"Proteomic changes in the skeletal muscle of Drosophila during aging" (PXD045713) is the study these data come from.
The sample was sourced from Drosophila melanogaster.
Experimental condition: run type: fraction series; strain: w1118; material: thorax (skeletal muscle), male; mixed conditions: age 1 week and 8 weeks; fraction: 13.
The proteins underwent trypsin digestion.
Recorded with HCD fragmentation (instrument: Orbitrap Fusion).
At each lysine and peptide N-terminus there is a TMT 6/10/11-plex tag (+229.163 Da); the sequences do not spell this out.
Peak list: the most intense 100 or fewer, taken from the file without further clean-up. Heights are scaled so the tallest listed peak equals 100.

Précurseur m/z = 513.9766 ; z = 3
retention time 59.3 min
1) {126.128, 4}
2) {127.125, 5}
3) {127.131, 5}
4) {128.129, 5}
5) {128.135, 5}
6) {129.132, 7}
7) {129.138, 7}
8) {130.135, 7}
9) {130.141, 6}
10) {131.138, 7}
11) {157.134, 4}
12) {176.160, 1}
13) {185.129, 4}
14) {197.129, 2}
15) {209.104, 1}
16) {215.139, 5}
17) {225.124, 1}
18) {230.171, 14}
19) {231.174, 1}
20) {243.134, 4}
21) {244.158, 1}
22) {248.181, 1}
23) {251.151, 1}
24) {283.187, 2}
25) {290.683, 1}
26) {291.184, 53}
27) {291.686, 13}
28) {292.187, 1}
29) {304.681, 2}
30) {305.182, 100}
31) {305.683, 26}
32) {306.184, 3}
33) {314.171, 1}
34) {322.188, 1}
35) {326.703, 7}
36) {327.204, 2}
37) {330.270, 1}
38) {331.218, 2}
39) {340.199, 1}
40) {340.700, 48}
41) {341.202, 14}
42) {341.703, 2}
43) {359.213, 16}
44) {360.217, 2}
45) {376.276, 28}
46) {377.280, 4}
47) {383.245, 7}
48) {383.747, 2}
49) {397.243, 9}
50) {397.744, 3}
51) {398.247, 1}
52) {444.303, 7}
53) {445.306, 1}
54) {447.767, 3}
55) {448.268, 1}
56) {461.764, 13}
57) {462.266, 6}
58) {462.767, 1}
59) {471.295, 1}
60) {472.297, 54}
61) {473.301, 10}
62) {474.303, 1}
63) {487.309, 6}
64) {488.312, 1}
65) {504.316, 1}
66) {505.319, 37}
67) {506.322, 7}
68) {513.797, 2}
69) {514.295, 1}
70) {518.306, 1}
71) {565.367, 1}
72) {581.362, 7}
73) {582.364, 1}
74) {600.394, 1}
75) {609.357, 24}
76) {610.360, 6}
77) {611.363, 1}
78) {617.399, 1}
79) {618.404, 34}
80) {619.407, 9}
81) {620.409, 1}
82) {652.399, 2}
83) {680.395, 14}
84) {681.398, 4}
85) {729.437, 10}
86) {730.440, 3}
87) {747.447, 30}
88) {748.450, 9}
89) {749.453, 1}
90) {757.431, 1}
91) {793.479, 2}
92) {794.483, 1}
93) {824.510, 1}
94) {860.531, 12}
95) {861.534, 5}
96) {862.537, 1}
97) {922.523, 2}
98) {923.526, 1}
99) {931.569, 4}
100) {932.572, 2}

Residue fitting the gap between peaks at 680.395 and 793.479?
Delta = 113.084; match: leucine or isoleucine (L/I) (residue mass 113.084).

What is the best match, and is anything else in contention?
ELHALELEK
Probability correct: 99%
Alternative assignments: none

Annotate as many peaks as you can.
376.28,y1
505.32,y2
618.40,y3
747.45,y4
860.53,y5
931.57,y6
359.21,b1
472.30,b2
609.36,b3
305.18,b3^2
680.40,b4
340.70,b4^2
793.48,b5
397.24,b5^2
922.52,b6
461.76,b6^2
518.31,b7^2
487.31,y2-H2O
244.16,y2-H2O^2
600.39,y3-H2O
729.44,y4-H2O
331.22,a1
444.30,a2
581.36,a3
652.40,a4
157.13,int. AL-CO
185.13,int. AL
209.10,int. HA
215.14,int. LE-CO
225.12,int. LE-H2O
243.13,int. LE
251.15,int. LH
314.17,int. ALE
322.19,int. LHA
230.17,cleaved tag
126.13,tag reporter
127.13,tag reporter
127.13,tag reporter
128.13,tag reporter
128.14,tag reporter
129.13,tag reporter
129.14,tag reporter
130.14,tag reporter
130.14,tag reporter
131.14,tag reporter
231.17,cleaved tag+i
305.68,b3^2+i
306.18,b3^2+2i
341.20,b4^2+i
341.70,b4^2+2i
360.22,b1+i
377.28,y1+i
397.74,b5^2+i
398.25,b5^2+2i
445.31,a2+i
462.27,b6^2+i
462.77,b6^2+2i
473.30,b2+i
474.30,b2+2i
488.31,y2-H2O+i
506.32,y2+i
582.36,a3+i
610.36,b3+i
611.36,b3+2i
619.41,y3+i
620.41,y3+2i
681.40,b4+i
730.44,y4-H2O+i
748.45,y4+i
749.45,y4+2i
794.48,b5+i
861.53,y5+i
862.54,y5+2i
923.53,b6+i
932.57,y6+i